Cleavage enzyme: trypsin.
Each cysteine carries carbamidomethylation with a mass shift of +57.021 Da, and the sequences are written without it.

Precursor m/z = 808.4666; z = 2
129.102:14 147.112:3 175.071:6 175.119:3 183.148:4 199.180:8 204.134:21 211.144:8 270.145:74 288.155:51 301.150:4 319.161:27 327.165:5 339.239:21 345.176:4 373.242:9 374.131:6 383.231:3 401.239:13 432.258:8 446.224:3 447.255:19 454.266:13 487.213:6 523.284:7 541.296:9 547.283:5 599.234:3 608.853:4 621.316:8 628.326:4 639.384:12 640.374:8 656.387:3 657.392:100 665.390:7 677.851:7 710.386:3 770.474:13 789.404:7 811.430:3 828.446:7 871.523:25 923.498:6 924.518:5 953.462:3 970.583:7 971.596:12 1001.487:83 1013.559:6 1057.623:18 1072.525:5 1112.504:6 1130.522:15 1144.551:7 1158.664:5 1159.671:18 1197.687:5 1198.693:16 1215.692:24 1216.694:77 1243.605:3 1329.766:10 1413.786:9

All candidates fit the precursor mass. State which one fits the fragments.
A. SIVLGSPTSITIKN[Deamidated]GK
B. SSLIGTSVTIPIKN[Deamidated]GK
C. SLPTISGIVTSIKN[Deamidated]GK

Answer: B, SSLIGTSVTIPIKN[Deamidated]GK. Matched b and y ions per candidate: 4 for A, 14 for B and 4 for C.

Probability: 98%
Annotated peaks: 657.392 is y6, 270.145 is b3-18, 288.155 is b3, 319.161 is y3, 871.523 is y8, 1215.692 is y12, 204.134 is y2, 339.239 is int(PIK), 447.255 is y4, 1057.623 is y10, 129.102 is y1-18, 770.474 is y7, 454.266 is int(PIKN[Deamidated]), 401.239 is b4, 541.296 is b6-18, 373.242 is a4, 211.144 is int(IP), 970.583 is y9, 828.446 is b9-18, 175.071 is b2, 1158.664 is y11, 1197.687 is y12-18, 183.148 is int(IP-28), 628.326 is b7-18, 345.176 is int(GTSV), 301.150 is y3-18, 383.231 is b4-18, 147.112 is y1